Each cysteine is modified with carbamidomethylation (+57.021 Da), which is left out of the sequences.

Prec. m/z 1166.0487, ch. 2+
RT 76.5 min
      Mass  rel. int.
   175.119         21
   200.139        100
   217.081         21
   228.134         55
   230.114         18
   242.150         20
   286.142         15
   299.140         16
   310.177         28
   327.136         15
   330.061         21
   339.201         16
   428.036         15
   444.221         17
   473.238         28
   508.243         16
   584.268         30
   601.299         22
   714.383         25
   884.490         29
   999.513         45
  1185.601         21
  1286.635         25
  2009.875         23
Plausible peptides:
* NIDTDTQWATWDGILQYYK - 99%
Elemental formula: C107H151N25O34 | Calculated mass: 2330.0855 Da | Mass error: -1.1 ppm | Bonds covered: 9 of 18 | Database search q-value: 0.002 | Measured neutral mass: 2330.083 Da | Specificity: one end was not made by the enzyme | Order not shown by the fragments: N1-I2, D3-A9, G13-I14, Y18-K19
Peak annotations: 200.14 (a2) | 217.08 (int(DT)) | 228.13 (b2) | 230.11 (int(TQ)) | 242.15 (int(LQ)) | 286.14 (int(DGI)) | 299.14 (int(YY-CO)) | 310.18 (y2) | 327.14 (int(YY)) | 473.24 (y3) | 584.27 (y4-NH3) | 601.30 (y4) | 714.38 (y5) | 884.49 (y7) | 999.51 (y8) | 1185.60 (y9) | 1286.64 (y10)

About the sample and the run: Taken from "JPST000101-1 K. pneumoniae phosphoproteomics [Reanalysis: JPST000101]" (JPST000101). organism=Klebsiella pneumoniae. The digestion used trypsin. Source instrument: TripleTOF 5600.